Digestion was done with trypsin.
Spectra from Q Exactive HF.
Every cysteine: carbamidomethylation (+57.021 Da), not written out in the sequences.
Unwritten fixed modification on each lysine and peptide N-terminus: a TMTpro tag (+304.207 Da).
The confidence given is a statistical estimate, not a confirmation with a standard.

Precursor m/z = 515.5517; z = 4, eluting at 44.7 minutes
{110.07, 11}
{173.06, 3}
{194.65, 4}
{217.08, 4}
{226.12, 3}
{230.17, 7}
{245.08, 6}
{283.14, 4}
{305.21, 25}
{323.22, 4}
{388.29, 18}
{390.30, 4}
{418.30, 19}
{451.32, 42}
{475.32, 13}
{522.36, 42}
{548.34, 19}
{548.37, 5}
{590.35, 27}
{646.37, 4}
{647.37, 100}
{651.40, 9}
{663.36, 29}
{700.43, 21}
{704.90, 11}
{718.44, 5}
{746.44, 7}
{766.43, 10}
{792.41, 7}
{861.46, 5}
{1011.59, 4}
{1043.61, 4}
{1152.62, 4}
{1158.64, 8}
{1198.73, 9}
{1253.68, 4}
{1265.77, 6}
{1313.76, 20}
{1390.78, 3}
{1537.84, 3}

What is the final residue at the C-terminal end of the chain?
Lysine, written K.

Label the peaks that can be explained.
173.06 -> int. GD, 217.08 -> int. DE-CO, 245.08 -> int. DE, 305.21 -> tag ion, 390.30 -> a1, 418.30 -> b1, 451.32 -> y1, 475.32 -> b2, 522.36 -> y2, 548.34 -> int. DK, 590.35 -> b3, 647.37 -> b4, 651.40 -> y3, 663.36 -> int. DKD, 704.90 -> b8++, 718.44 -> a5, 746.44 -> b5, 766.43 -> y4, 792.41 -> int. DKDE, 861.46 -> b6, 1198.73 -> y5, 1313.76 -> y6, 1390.78 -> b8-H2O, 1537.84 -> b9

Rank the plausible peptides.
{"LGDGVDKDEAK": "99%"}

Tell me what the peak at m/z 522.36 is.
That's y2 at m/z 522.36, in other words the last 2 residues (AK), charge 1+.